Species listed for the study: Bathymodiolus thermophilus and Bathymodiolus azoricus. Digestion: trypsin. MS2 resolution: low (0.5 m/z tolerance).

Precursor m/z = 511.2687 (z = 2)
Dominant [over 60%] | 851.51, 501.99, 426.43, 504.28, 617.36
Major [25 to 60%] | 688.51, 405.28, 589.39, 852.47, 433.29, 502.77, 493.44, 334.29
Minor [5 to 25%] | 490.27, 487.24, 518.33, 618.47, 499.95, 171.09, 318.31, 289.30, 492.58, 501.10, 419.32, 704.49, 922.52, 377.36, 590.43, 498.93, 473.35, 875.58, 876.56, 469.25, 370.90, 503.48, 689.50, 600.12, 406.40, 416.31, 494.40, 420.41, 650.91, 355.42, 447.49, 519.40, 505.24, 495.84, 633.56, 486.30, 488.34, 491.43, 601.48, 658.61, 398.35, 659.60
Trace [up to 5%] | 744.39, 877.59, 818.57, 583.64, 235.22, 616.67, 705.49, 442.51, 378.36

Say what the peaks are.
[(318.31, "y3 +GNK"), (433.29, "y4 +D"), (504.28, "y5 +A"), (617.36, "y6 +L"), (688.51, "y7 +A"), (851.51, "y8 +Y"), (426.43, "y8^2"), (922.52, "y9 +A"), (171.09, "b2 +VA"), (334.29, "b3 +Y"), (405.28, "b4 +A"), (518.33, "b5 +L"), (589.39, "b6 +A"), (704.49, "b7 +D"), (875.58, "b9 +GN"), (416.31, "y4-NH3"), (486.30, "y5-H2O"), (487.24, "y5-NH3"), (744.39, "b8-NH3"), (377.36, "a4"), (501.99, "precursor-H2O^2"), (406.40, "b4 M+1"), (488.34, "y5-NH3 M+1"), (505.24, "y5 M+1"), (519.40, "b5 M+1"), (590.43, "b6 M+1"), (618.47, "y6 M+1"), (689.50, "y7 M+1"), (705.49, "b7 M+1"), (852.47, "y8 M+1")]

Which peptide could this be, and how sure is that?
VAYALADGNK
Confidence in the match: almost certain, 99%
Alternative assignments: n/a

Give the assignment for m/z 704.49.
That peak, m/z 704.49, is b7: the first 7 residues (VAYALAD), charge 1+.

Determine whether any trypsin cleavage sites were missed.
The peptide contains none.

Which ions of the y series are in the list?
y3, y4, y5, y6, y7, y8 and y9.

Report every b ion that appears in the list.
b2, b3, b4, b5, b6, b7 and b9.